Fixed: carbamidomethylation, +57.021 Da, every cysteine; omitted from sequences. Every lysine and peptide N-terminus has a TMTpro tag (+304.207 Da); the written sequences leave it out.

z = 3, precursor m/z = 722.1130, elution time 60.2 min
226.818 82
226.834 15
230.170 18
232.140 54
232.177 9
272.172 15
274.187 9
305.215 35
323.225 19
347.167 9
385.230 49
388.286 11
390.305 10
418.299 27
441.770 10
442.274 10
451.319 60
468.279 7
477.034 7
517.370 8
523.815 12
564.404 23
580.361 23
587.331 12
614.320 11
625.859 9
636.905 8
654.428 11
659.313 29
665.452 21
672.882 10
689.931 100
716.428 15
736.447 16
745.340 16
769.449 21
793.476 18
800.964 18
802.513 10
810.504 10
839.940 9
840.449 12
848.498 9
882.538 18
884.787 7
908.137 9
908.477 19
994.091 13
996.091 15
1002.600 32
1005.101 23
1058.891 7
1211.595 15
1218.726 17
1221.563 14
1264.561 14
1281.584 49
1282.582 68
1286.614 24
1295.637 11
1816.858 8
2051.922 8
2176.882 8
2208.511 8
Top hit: GHDKLLVNDLK
Confidence: 0.98
Lower-ranked matches: none
Modified residues: only the fixed ones
Chemical formula: C79[13C]21H169N19[15N]6O26
Calculated monoisotopic mass: 2163.3197 Da
Mass error: -1.2 ppm
Share of listed intensity explained: 19%
Backbone bonds with an ion: 7 of 10
Protein match: Iron-containing redox enzyme family protein (Bd2464, Q6MKD5)
Precursor neutral mass: 2163.317 Da
Assignments:
274.187 → y2-NH3 2+
305.215 → intact tag
451.319 → y1
523.815 → b4 2+
564.404 → y2
580.361 → b5 2+
614.320 → b3
636.905 → b6 2+
716.428 → prec-NH3 3+
793.476 → y4
800.964 → b9 2+
848.498 → b10-H2O 2+

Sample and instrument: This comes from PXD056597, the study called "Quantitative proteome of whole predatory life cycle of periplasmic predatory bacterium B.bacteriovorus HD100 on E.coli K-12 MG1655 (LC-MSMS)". Sample organism: Bdellovibrio bacteriovorus HD100. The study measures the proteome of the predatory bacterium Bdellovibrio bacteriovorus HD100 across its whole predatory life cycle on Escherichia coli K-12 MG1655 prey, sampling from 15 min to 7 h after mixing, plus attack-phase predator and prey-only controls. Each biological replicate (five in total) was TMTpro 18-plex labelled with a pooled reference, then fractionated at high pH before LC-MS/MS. Experimental condition: strain: HD100 and K-12 MG1655; material: cell pellet; genotype: wild type; medium: Ca/HEPES buffer. The proteins had been digested by trypsin. Data were collected on Orbitrap Fusion Lumos.